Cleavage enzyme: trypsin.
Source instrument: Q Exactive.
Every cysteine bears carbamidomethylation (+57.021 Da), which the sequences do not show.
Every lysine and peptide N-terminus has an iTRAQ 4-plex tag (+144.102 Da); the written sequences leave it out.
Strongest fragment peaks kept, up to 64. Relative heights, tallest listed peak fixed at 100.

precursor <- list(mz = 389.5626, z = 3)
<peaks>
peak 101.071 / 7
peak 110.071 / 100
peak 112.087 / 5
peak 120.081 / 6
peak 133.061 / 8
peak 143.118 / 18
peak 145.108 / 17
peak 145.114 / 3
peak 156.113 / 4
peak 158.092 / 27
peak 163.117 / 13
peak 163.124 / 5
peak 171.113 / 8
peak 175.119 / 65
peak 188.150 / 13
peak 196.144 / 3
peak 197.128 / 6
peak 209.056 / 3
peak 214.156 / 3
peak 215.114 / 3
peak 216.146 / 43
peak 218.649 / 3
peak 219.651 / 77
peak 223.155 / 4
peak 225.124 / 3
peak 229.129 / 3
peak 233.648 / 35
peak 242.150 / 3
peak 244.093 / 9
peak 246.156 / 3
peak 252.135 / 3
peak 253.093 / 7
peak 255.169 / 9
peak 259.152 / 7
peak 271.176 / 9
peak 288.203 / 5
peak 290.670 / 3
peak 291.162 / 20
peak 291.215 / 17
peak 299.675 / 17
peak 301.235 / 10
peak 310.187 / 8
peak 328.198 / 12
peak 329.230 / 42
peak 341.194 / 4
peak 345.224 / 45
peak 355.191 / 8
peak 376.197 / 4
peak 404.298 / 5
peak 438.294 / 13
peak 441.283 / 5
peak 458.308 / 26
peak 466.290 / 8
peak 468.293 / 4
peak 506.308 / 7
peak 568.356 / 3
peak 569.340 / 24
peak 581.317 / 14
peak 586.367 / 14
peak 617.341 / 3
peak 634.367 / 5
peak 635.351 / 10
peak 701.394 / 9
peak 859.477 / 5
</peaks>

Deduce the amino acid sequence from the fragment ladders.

The precursor's neutral mass is 1165.666 Da, given m/z 389.5626 and charge 3+.

From a start of water plus a proton (19.018), the y ions read from the C-terminal end:
y1 175.119: +156.101 = R
y2 288.203: +113.084 = L/I
y3 345.224: +57.021 = G
y4 458.308: +113.084 = L/I
y5 586.367: +128.059 = Q
y6 701.394: +115.027 = D
The gap from the last y ion to the whole peptide (MH+) is 465.28, which corresponds to residues left unassigned

b series, reading in from the N-terminus, initial value a proton (1.007):
b1 216.146: +215.139 = A with the terminal +144.10
b2 329.230: +113.084 = L/I
b3 466.290: +137.060 = H
b4 581.317: +115.027 = D

It matches ALHDQLGLR, which is 1165.669 Da by calculation. Note that the steps do not separate L from I.

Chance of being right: 0.99
Marked peaks: 101.071 Q immonium, 110.071 H immonium, 112.087 R-17 immonium, 143.118 internal LG-28, 145.108 intact tag, 158.092 y1-17, 171.113 internal LG, 175.119 y1, 188.150 a1, 214.156 internal QL-28, 216.146 b1, 233.648 b3(2+), 242.150 internal QL, 244.093 internal DQ, 253.093 internal HD, 271.176 y2-17, 288.203 y2, 291.162 b4(2+), 301.235 a2, 328.198 y3-17, 329.230 b2, 345.224 y3, 355.191 b5(2+), 438.294 a3, 441.283 y4-17, 458.308 y4, 466.290 b3, 569.340 y5-17, 581.317 b4, 586.367 y5, 701.394 y6